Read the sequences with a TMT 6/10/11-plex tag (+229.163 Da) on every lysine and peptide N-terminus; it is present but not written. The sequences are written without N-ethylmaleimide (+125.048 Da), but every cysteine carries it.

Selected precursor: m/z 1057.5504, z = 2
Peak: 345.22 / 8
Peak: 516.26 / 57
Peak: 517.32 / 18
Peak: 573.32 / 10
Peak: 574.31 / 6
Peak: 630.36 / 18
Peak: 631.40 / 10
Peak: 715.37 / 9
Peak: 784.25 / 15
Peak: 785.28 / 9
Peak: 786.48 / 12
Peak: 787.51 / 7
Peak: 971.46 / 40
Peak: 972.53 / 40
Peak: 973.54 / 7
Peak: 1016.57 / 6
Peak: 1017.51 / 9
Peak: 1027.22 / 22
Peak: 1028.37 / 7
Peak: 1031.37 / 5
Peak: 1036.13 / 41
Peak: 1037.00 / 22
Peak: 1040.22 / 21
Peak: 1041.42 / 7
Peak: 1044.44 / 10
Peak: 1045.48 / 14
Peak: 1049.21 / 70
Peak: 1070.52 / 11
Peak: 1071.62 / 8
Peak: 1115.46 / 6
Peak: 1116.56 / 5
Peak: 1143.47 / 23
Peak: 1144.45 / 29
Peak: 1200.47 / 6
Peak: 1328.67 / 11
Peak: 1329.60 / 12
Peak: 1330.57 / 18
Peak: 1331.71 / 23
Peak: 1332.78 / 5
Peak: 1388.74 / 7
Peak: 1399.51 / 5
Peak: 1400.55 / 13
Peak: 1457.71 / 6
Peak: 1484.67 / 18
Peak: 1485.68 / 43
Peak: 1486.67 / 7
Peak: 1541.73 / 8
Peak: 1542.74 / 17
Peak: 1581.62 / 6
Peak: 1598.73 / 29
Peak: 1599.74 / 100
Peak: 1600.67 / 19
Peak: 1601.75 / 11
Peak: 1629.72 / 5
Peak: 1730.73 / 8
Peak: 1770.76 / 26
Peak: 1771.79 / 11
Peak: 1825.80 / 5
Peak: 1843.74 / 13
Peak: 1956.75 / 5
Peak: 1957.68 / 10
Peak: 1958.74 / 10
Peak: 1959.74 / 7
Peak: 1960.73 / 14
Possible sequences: {"NGN[Deamidated]GGPGPYVGQAGTATLPR": "good", "N[Deamidated]GNGGPGPYVGQAGTATLPR": "speculative"}
Positional isomers that this scan does not fully resolve.
Monoisotopic mass: 2113.0755 Da
Explained intensity: 39%
Stretches of unproven order: G2-N3, P6-G7, P8-Y9, G14-R20
Peaks accounted for (first sequence):
m/z 715.37: y7+
m/z 786.48: y8+
m/z 971.46: y10+
m/z 1070.52: y11+
m/z 1330.57: y13+
m/z 1484.67: y15+
m/z 1541.73: y16+
m/z 1598.73: y17+
m/z 1770.76: y19+
m/z 516.26: b3+
m/z 573.32: b4+
m/z 630.36: b5+
m/z 784.25: b7+
m/z 1044.44: b9+
m/z 1143.47: b10+
m/z 1200.47: b11+
m/z 1328.67: b12+
m/z 1399.51: b13+
m/z 1581.62: y17-NH3+
m/z 1825.80: b18-NH3+
m/z 1016.57: a9+
m/z 1115.46: a10+
m/z 517.32: b3+ M+1
m/z 631.40: b5+ M+1
m/z 785.28: b7+ M+1
m/z 787.51: y8+ M+1
m/z 1071.62: y11+ M+1
m/z 1771.79: y19+ M+1

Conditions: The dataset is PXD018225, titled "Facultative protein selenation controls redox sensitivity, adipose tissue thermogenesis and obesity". The sample material stems from Mus musculus. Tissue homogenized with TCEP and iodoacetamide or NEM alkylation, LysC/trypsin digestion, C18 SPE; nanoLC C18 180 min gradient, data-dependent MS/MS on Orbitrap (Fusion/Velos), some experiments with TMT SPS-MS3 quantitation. The protease here was trypsin. Spectra were recorded on LTQ Orbitrap Velos using CID fragmentation. Fragments were measured at unit resolution, so match them within 0.5 m/z.